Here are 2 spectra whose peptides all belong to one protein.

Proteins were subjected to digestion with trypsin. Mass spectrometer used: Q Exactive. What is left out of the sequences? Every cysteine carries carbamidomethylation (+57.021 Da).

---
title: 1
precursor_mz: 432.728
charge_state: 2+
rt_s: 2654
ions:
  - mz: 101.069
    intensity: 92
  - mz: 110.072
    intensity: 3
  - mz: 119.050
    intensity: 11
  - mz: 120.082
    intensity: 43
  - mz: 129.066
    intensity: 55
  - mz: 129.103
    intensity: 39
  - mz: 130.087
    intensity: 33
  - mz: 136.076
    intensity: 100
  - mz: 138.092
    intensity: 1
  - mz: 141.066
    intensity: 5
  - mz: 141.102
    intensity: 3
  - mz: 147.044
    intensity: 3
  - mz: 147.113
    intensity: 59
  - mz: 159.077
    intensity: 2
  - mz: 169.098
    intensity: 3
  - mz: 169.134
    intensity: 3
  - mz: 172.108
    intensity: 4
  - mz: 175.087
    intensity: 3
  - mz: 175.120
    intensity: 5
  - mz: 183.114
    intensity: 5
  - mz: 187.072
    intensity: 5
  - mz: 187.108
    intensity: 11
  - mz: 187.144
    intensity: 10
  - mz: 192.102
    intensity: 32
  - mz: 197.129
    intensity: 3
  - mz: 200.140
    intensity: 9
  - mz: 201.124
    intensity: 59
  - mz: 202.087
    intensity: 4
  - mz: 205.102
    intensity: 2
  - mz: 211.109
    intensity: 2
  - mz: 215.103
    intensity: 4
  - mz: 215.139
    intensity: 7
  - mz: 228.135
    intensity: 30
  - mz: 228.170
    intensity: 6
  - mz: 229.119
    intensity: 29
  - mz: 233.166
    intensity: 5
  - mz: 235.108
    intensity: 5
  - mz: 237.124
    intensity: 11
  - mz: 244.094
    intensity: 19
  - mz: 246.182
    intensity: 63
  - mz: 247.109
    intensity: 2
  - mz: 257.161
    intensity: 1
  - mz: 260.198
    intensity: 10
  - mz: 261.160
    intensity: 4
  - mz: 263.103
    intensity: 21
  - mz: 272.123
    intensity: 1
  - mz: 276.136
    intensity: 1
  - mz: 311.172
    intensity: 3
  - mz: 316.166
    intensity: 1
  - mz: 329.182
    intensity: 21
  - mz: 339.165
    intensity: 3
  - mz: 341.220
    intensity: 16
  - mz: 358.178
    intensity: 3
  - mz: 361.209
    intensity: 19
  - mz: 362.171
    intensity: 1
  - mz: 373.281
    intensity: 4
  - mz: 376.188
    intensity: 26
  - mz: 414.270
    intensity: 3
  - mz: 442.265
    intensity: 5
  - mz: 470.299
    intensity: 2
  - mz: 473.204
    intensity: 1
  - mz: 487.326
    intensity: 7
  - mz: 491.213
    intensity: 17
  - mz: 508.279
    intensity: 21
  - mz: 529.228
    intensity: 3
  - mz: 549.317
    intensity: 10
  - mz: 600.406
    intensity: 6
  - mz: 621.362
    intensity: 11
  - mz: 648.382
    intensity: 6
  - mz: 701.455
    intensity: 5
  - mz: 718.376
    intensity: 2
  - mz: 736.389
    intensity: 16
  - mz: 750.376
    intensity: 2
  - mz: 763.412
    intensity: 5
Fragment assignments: y1 147.113; y2 246.182; y3 361.209; y4 508.279; y5 621.362; y6 736.389; b2 129.066; b3 244.094; y1-18 129.103; y1-17 130.087; y2-18 228.170; y6-18 718.376; b4-18 339.165; internal-FDV 362.171; internal-DLF 376.188; internal-DLFD 491.213; imm. F 120.082
Peptide matches:
* GADLFDVK (prob. 99%)

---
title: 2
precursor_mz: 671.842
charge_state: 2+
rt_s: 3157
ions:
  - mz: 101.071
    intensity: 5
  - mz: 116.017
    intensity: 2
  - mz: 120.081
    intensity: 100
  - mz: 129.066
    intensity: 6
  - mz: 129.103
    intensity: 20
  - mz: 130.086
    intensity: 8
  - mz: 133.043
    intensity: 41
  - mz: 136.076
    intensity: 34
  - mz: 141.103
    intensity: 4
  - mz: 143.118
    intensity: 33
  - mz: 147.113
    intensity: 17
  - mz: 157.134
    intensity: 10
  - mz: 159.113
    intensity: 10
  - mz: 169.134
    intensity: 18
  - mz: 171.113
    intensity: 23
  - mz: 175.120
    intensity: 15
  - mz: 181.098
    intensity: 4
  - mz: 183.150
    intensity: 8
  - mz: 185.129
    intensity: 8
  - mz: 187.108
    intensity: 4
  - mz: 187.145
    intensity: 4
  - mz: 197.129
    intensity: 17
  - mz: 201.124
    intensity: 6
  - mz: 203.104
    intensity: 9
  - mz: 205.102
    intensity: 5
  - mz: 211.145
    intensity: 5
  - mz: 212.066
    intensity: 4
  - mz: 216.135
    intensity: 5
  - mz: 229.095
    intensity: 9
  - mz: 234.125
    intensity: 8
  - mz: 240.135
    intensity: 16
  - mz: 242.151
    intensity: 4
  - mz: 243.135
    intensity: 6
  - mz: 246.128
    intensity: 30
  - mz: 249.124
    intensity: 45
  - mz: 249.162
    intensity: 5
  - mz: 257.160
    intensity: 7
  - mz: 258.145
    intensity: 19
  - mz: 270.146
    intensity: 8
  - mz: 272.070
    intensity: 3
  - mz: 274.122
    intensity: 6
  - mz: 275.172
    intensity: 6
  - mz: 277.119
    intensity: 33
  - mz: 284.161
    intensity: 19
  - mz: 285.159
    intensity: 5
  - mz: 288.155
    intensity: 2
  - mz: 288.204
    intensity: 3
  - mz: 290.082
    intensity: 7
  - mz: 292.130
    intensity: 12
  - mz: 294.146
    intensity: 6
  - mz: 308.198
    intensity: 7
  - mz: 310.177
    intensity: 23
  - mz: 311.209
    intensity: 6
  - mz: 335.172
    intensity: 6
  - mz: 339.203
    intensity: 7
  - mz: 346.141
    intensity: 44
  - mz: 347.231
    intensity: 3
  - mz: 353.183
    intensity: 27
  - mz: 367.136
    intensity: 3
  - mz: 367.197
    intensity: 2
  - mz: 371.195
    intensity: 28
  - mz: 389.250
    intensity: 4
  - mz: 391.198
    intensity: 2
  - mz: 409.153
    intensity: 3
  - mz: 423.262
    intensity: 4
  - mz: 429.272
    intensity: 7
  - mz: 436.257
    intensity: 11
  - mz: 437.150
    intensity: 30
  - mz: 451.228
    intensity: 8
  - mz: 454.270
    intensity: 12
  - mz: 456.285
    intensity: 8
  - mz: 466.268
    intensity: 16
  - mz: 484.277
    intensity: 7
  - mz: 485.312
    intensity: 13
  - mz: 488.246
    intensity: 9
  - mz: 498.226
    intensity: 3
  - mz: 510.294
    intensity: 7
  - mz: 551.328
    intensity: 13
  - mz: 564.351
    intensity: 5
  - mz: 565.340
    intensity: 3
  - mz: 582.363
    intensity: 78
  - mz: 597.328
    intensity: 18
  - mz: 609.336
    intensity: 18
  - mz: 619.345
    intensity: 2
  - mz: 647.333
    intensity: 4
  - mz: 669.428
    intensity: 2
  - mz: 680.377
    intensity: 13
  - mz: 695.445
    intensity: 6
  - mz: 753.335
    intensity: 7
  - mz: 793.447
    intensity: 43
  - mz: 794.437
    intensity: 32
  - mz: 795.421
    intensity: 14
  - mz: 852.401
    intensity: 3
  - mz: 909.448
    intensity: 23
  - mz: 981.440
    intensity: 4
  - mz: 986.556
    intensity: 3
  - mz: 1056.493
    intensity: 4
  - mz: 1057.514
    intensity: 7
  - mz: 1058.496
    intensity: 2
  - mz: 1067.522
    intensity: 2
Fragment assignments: y1 147.113; y2 310.177; y3 423.262; y4 510.294; y5 597.328; y7 793.447; b2 277.119; b3 437.150; y1-18 129.103; y1-17 130.086; a2 249.124; a3 409.153; internal-SSI-18 270.146; internal-PVS 284.161; internal-SSI 288.155; internal-PVSS 371.195; internal-PVSSI 484.277; imm. F 120.081; imm. C(cam) 133.043; imm. Y 136.076
Peptide matches:
* FECIPVSSIYK (prob. 99%)
Probable co-eluting peptide: GLNFDNAGYTLR, 2+, precursor 670.84. Ions: b2 171.113; y1 175.120; b3 285.159; y2 288.204; y3 389.250; y5 609.336; y6 680.377; y8 909.448

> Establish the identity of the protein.
Peptidase T (HMPREF9195_00208, A0AA87NU30, Treponema medium).

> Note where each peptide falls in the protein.
GADLFDVK (176-183), FECIPVSSIYK (378-388).

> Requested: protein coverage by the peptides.
19 of the 402 residues, or 5%.